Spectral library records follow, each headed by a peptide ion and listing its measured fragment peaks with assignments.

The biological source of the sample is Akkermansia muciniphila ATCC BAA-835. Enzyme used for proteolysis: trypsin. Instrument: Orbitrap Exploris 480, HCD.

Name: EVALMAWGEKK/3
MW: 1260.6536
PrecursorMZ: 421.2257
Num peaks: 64
102.0549 5 a1
104.0528 28 immonium M
129.1021 16 y1-H2O
130.0674 3
130.0867 3 y1-NH3
132.0804 2
138.0917 3
147.1126 7 y1
155.1182 4
156.1017 3
157.1334 54 int(AL-CO)
159.0917 14 immonium W
169.1333 11
171.1128 2 int(VA)
175.0898 13 int(MA-CO)
183.1127 100
185.1285 29 int(AL)
187.0868 3
201.1232 38 a2
203.0846 10 int(MA)
211.1071 11 b2-H2O
217.1367 20 int(LM-CO)
229.1180 5 b2
230.1277 3 int(AW-CO)
240.1335 3
244.1075 2 int(WG)
245.1323 8 int(LM)
254.1502 2
257.1982 3 y2-H2O
258.1225 3 int(AW)
271.1472 4
275.2074 16 y2
282.1449 7 b3-H2O
300.1554 2 b3
315.6671 5 y5-NH3++
316.1684 12 int(ALM)
321.5098 2 y8+++
324.1791 6 y5++
359.6975 15 y6++
367.2346 4
373.1500 6 int(WGE)
386.2397 2 y3-H2O
387.2070 3 int(ALMA)
395.2290 6 b4-H2O
404.2507 2 y3
416.7098 2
425.2175 52 y7++
444.1874 4 int(AWGE)
461.2719 37 y4
481.7603 28 y8++
501.2476 3 int(WGEK)
517.2780 27 y9++
519.2572 2
573.2864 2
575.2311 4
629.3384 3 y5-H2O
630.3257 2 y5-NH3
647.3508 60 y5
700.3820 2 y6-H2O
718.3872 85 y6
721.3301 3
831.4259 2
849.4291 60 y7
962.5236 4
Conf.: 99%

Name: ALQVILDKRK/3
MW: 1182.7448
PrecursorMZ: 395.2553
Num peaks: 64
101.0708 12 immonium Q
110.0710 7
120.0813 6
129.1021 27 y1-H2O
130.0858 11 y1-NH3
131.1183 3
147.1126 54 y1
157.1333 94 a2
171.1505 4
175.1184 7
176.1073 3
182.1281 7
183.1123 9
185.1283 19 b2
185.1633 8 int(VI-CO)
200.1389 20 int(QV-CO)
210.1227 7
213.1612 4 int(VI)
216.1599 4 y3++
221.1287 15
228.1340 15 int(QV)
230.1514 5
242.1496 8 int(LQ)
248.1601 29
249.1228 14
303.2132 10 y2
313.1861 3 b3
316.6220 3
323.2098 4
324.1934 4
327.8818 5
330.2133 10 y5++
341.2162 7 int(LQV)
377.2169 14
386.7547 19 y6++
387.2613 6
427.2694 10
427.7596 12
431.3087 39 y3
436.2888 30 y7++
453.9523 6
454.6107 3
462.2954 4
482.3117 5
482.7997 10
491.3132 55 y8-H2O++
491.8075 100 y8-NH3++
500.3194 35 y8++
504.3067 4
531.3276 3
539.3510 3
546.3362 24 y4
551.3137 8
556.8616 13 y9++
561.3619 6
625.3995 3
644.4150 5
651.3850 3
659.4187 41 y5
743.4891 3
772.5027 41 y6
854.5225 3
871.5703 10 y7
872.5875 6
Conf.: 99%

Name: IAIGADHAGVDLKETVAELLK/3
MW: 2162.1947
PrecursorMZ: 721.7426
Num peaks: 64
110.0714 12 immonium H
120.0809 8
129.1020 98 y1-H2O
130.0862 12 y1-NH3
136.0756 10
147.1126 30 y1
157.1333 100 a2
173.1282 11
175.1190 9
185.1283 87 b2
242.1875 12 y2-H2O
260.1964 17 y2
338.1817 10
373.2800 12 y3
401.2037 9
437.2504 15
452.1888 12
502.3250 11 y4
515.8112 21 y9++
550.3353 19
565.2697 11
572.3526 38 y10++
599.3741 8
622.6714 17 y18+++
660.3657 52 y19+++
672.4415 11
678.3870 30
684.0441 28 y20+++
707.9079 10 y13++
716.0586 11 parent-NH3+++
743.4346 14 y14++
743.9261 11
749.4197 22
756.4379 12
773.4785 34 y7
803.9121 12
806.4474 46
811.9601 27 y15++
836.3885 26
860.4518 13
869.4718 16 y16++
884.5065 17 y8-H2O
895.9700 11 b18++
902.5201 66 y8
904.9867 9 y17++
905.4896 31 b10
907.4952 33
924.5012 9 y18-H2O++
933.5022 98 y18++
949.4724 14
974.5525 12
981.0251 10
981.5222 15 y19-NH3++
990.0414 65 y19++
990.5424 87 y19++ 13C
1020.5101 52 b11
1025.5660 34 y20++
1030.6162 11 y9
1056.5510 9
1102.6449 9
1133.5944 16 b12
1143.7137 10
1258.7247 9 y11
1414.8179 13 y13
Conf.: 99%